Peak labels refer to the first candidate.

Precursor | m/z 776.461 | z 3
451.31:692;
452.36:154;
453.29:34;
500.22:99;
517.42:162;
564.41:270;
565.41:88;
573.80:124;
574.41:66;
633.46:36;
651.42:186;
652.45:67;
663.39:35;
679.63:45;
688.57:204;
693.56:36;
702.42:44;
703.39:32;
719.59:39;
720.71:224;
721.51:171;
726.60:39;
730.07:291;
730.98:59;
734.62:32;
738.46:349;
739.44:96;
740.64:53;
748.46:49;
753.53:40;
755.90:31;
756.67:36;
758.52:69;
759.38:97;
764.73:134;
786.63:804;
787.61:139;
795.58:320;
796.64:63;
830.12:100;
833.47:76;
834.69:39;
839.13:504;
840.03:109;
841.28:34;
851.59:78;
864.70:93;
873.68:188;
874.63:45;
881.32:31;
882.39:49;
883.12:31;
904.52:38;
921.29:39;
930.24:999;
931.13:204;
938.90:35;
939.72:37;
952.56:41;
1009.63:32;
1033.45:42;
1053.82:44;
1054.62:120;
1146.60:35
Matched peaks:
451.31 y1 +K[TMTpro]
564.41 y2 +L
651.42 y3 +S
738.46 y4 +S
851.59 y5 +I
952.56 y6 +T
833.47 b5
904.52 b6 +A
517.42 b7²⁺ +E
1146.60 b8 +L
573.80 b8²⁺
688.57 b10²⁺ +QT
795.58 b12²⁺ +TI
839.13 b13²⁺ +S
633.46 y3-H2O
702.42 b4-H2O
730.07 b11-H2O²⁺
786.63 b12-H2O²⁺
830.12 b13-H2O²⁺
873.68 b14-H2O²⁺
930.24 b15-H2O²⁺
452.36 y1 M+1
565.41 y2 M+1
652.45 y3 M+1
739.44 y4 M+1
Interpretation: [TMTpro]-SSQIIAELQTTISSLK[TMTpro]
Est. probability: 99%
PTMs: a TMTpro tag on the N-terminus and a TMTpro tag on K16
Chemical formula: C90[13C]14H181N21[15N]4O33
Calculated mass: 2326.3605 Da
Matched intensity: 70%
Cleavages seen: 10 of 15
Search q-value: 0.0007
From protein: Centrosomal protein of 112 kDa (CEP112, Q8N8E3)
Position in protein: 817-832
Precursor neutral mass: 2326.361 Da
Stretches of unproven order: S1-I5, Q9-T10

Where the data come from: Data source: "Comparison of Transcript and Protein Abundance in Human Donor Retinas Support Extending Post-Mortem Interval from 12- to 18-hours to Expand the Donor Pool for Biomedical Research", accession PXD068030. Sample source (organism): Homo sapiens. The sample: material: retina (macular punch inferior to fovea); mixed in multiplex: post-mortem interval 12 h and 18 h, 7 donors; fraction: high pH fraction 34% acetonitrile. Digestion protease: trypsin. The fragmentation method was CID, and the measurements were made on Orbitrap Eclipse. Low-resolution MS/MS; allow 0.5 m/z on fragment masses.